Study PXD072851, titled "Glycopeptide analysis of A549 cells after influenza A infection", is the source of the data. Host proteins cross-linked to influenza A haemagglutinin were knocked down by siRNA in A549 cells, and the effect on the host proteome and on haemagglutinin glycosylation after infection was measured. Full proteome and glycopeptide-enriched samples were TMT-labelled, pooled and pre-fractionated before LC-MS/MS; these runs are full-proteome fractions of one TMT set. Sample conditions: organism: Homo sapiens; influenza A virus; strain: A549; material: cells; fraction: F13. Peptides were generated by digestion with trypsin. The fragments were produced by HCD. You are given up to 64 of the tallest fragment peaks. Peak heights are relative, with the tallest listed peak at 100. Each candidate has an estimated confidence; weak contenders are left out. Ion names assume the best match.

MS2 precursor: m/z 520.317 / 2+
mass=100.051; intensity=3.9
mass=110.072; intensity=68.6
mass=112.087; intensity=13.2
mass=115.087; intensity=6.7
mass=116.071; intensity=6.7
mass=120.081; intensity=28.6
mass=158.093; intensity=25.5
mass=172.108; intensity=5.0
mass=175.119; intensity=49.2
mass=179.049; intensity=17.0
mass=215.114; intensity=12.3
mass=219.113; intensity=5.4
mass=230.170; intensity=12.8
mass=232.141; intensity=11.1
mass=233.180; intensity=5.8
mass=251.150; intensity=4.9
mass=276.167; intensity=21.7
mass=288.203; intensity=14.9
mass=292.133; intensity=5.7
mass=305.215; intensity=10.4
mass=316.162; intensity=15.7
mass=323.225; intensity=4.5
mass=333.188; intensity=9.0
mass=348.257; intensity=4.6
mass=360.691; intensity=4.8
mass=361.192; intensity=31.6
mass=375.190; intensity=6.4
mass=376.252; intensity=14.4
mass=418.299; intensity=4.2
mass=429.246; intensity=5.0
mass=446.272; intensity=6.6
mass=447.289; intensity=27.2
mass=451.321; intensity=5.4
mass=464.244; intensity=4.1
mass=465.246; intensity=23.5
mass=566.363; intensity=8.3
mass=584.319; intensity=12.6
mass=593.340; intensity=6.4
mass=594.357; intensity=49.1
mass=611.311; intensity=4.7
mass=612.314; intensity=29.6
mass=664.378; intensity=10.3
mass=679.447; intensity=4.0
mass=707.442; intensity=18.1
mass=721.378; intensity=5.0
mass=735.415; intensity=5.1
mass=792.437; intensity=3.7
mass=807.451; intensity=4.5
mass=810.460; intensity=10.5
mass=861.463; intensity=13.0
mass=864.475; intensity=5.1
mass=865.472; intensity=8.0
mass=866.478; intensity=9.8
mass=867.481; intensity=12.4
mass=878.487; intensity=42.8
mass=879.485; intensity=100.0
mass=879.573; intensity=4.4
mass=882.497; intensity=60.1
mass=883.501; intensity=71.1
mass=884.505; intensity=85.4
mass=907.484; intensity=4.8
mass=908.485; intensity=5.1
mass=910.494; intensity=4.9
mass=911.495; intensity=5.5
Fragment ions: [(175.119, "y1 +R"), (232.141, "y2 +G"), (333.188, "y3 +T"), (446.272, "y4 +L"), (593.340, "y5 +F"), (664.378, "y6 +A"), (376.252, "b1 +(+304.21)-A"), (447.289, "b2 +A"), (594.357, "b3 +F"), (707.442, "b4 +L"), (158.093, "y1-NH3"), (215.114, "y2-NH3"), (316.162, "y3-NH3"), (429.246, "y4-NH3"), (348.257, "a1"), (566.363, "a3"), (679.447, "a4"), (112.087, "immonium R-NH3"), (120.081, "immonium F"), (305.215, "tag ion")]
Proposed sequence: (+304.21)-AAFLTGR (prob. 99%)
Modifications: a TMTpro tag on the N-terminus
Chemical formula: C41[13C]7H79N11[15N]2O12
Matched intensity: 30%
Residues the ladder does not order: none